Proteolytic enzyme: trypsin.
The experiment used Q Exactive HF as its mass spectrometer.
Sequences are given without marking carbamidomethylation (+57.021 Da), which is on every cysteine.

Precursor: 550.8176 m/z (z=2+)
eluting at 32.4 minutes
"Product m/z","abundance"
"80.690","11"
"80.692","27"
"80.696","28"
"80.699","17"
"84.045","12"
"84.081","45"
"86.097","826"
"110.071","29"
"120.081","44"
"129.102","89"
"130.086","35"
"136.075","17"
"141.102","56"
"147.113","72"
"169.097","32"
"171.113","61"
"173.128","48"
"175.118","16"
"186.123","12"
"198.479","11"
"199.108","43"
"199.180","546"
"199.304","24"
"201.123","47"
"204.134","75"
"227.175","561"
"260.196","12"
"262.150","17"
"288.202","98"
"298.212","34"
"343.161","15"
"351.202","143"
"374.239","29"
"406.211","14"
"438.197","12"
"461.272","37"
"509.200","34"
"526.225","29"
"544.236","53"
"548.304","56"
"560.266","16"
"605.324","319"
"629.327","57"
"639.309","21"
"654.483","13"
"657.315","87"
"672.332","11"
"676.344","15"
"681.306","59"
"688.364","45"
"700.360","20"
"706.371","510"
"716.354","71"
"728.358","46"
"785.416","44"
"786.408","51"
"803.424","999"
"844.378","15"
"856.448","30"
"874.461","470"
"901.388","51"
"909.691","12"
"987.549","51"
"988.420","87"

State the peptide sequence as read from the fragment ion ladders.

The neutral mass is 1099.621 Da for the 2+ precursor at m/z 550.8176.

From the C-terminus, the y series, with water plus one proton (19.018) as its origin:
y1 147.113: +128.095 = K
y2 260.196: +113.083 = L/I
y3 374.239: +114.043 = N
y4 461.272: +87.033 = S
y5 548.304: +87.032 = S
y6 605.324: +57.020 = G
y7 706.371: +101.047 = T
y8 803.424: +97.053 = P
y9 874.461: +71.037 = A
y10 987.549: +113.088 = L/I
From the last y ion to the whole peptide (MH+): 113.08 = L/I

b series, read from the N-terminus, beginning at a proton (1.007):
b2 227.175: +226.168 = perhaps L/I + L/I
b3 298.212: +71.037 = A

The peptide comes out as ILAPTGSSNIK, calculated mass 1099.624 Da. Caveat: nothing in these steps tells L from I.

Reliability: 0.99
Fragment matches: y_1+ 147.113, y_2+ 260.196, y_3+ 374.239, y_4+ 461.272, y_5+ 548.304, y_6+ 605.324, y_7+ 706.371, y_8+ 803.424, y_9+ 874.461, y_10+ 987.549, b_2+ 227.175, b_3+ 298.212, y_1-H2O+ 129.102, y_1-NH3+ 130.086, y_7-H2O+ 688.364, y_8-H2O+ 785.416, y_9-H2O+ 856.448, a_2+ 199.180, AP-CO internal 141.102, AP internal 169.097, PT-CO internal 171.113, PT internal 199.108, PTGS internal 343.161, PTGSSN internal 544.236, immonium K-NH3 84.081, immonium L/I 86.097